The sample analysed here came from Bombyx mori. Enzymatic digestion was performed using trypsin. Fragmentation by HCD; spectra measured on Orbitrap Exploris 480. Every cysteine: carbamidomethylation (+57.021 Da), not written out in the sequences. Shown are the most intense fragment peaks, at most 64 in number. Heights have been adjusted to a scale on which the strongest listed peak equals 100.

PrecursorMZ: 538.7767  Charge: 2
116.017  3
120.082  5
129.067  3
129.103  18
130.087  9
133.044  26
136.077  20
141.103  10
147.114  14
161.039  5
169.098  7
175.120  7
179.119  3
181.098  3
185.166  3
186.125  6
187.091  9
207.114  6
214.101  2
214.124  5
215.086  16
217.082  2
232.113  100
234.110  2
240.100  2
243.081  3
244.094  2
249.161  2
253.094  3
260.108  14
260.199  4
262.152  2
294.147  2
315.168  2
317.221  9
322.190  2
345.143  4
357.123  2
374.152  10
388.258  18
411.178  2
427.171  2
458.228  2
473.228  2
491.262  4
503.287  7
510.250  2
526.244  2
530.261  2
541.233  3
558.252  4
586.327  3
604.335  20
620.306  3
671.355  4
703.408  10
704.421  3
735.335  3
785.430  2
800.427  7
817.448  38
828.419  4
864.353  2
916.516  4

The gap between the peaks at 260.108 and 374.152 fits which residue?
Observed 114.044, residue mass 114.043, matched to asparagine (N).

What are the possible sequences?
CVNVTDAGLK (99%)

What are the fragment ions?
| m/z | ion |
|---|---|
| 147.114 | y1 |
| 260.199 | y2 |
| 317.221 | y3 |
| 388.258 | y4 |
| 503.287 | y5 |
| 604.335 | y6 |
| 703.408 | y7 |
| 817.448 | y8 |
| 916.516 | y9 |
| 260.108 | b2 |
| 374.152 | b3 |
| 129.103 | y1-H2O |
| 130.087 | y1-NH3 |
| 586.327 | y6-H2O |
| 800.427 | y8-NH3 |
| 357.123 | b3-NH3 |
| 133.044 | a1 |
| 232.113 | a2 |
| 530.261 | precursor-NH3 2+ |
| 129.067 | internal AG |
| 217.082 | internal TD |
| 244.094 | internal DAG |
| 315.168 | internal NVT |
| 345.143 | internal TDAG |

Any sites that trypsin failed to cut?
None were missed.

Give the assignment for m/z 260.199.
The peak at m/z 260.199 comes from y2, that is, the last 2 residues (LK), charge 1+.

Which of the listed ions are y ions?
y1, y2, y3, y4, y5, y6, y7, y8 and y9.

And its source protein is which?
Mitochondrial ATP synthase regulatory component factor B (A0A8R1WLB2), residues 175 to 184.